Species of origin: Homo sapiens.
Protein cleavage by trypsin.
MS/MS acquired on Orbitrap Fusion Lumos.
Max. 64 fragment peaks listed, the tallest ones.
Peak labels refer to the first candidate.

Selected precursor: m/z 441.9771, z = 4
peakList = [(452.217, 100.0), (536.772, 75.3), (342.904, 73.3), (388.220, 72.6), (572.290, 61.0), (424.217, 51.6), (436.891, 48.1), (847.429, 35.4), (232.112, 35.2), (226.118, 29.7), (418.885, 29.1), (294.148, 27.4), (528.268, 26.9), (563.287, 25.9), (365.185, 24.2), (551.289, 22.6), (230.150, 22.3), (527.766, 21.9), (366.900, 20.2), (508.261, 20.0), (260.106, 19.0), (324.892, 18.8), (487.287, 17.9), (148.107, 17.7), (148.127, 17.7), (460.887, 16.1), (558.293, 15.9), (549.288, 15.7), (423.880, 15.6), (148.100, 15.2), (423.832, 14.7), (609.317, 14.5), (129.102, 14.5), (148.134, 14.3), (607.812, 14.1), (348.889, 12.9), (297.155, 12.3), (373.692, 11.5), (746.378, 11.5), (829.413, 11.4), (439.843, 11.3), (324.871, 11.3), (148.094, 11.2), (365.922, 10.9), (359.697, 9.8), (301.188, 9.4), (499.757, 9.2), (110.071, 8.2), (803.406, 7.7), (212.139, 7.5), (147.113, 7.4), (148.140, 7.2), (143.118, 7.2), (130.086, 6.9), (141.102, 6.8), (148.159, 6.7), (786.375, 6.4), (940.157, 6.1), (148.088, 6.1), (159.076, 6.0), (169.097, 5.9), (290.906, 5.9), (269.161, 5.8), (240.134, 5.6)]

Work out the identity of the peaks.
147.113,y1
294.148,y2
365.185,y3
452.217,y4
551.289,y5
260.106,b2
609.317,b5
746.378,b6
373.692,b6(2+)
847.429,b7
424.217,b7(2+)
508.261,b9(2+)
536.772,b10(2+)
572.290,b11(2+)
607.812,b12(2+)
129.102,y1-H2O
130.086,y1-NH3
230.150,y2-CH4SO
301.188,y3-CH4SO
388.220,y4-CH4SO
487.287,y5-CH4SO
803.406,y9-H2O
829.413,b7-H2O
527.766,b10-H2O(2+)
563.287,b11-H2O(2+)
232.112,a2
141.102,int(PA-CO)
159.076,int(SA)
169.097,int(PA)
226.118,int(PAG)
297.155,int(PAGA)
110.071,imm. H
528.268,b10-H2O(2+) iso1

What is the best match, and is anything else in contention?
C[+57.0215]VVHIHTPAGAAVSAM[+15.9949]K
ID confidence: 0.99
Not ruled out: nothing close

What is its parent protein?
Alpha-adducin (ADD1, P35611), residues 236 to 252.

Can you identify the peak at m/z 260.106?
The ion b2 accounts for m/z 260.106: the first 2 residues (CV), charge 1+.

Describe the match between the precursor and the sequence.
The error is -1.0 ppm, given a calculated m/z of 441.9776.